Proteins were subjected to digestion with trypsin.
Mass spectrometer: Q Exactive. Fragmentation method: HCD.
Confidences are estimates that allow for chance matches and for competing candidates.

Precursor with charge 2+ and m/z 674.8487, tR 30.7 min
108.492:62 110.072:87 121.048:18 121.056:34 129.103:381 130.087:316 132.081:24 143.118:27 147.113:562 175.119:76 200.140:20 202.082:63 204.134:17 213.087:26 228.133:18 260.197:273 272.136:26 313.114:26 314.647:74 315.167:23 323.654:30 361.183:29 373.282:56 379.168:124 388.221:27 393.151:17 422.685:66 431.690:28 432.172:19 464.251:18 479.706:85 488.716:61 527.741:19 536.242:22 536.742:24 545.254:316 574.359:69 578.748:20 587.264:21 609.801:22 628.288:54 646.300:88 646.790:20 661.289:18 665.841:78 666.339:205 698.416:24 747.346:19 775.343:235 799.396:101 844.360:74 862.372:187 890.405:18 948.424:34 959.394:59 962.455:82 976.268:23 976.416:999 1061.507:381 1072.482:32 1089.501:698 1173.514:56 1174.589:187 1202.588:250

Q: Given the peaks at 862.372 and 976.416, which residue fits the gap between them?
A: For a gap of 114.044, the match is asparagine (N), with residue mass 114.043.

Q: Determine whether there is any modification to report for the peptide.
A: Yes (carbamidomethylation on C3).

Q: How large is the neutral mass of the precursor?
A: (m/z − 1.00728) × 2 = 1347.683 Da.

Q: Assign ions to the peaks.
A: 129.103 is y(1)-H2O, 130.087 is y(1)-NH3, 147.113 is y(1), 200.140 is internal NL-CO, 202.082 is internal SN, 228.133 is internal NL, 260.197 is y(2), 272.136 is b(2), 314.647 is b(5)-H2O++, 315.167 is internal SNL, 323.654 is b(5)++, 373.282 is y(3), 379.168 is b(6)-H2O++, 422.685 is b(7)-H2O++, 431.690 is b(7)++, 432.172 is b(3), 479.706 is b(8)-H2O++, 488.716 is b(8)++, 536.242 is b(9)-H2O++, 536.742 is b(9)-NH3++, 545.254 is b(4), 574.359 is y(5), 628.288 is b(5)-H2O, 646.300 is b(5), 665.841 is precursor-H2O++, 666.339 is precursor-NH3++, 747.346 is a(6), 775.343 is b(6), 844.360 is b(7)-H2O, 862.372 is b(7), 948.424 is a(8), 959.394 is b(8)-NH3, 976.416 is b(8), 1061.507 is a(9), 1072.482 is b(9)-NH3, 1089.501 is b(9), 1174.589 is y(10)-H2O, 1202.588 is b(10)

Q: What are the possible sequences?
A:
#1 RDC(cam)LTESNLIK, firm

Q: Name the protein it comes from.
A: Protein-glutamine gamma-glutamyltransferase 2 (TGM2, P21980), residues 552 to 562.

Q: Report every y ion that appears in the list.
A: y1, y2, y3 and y5.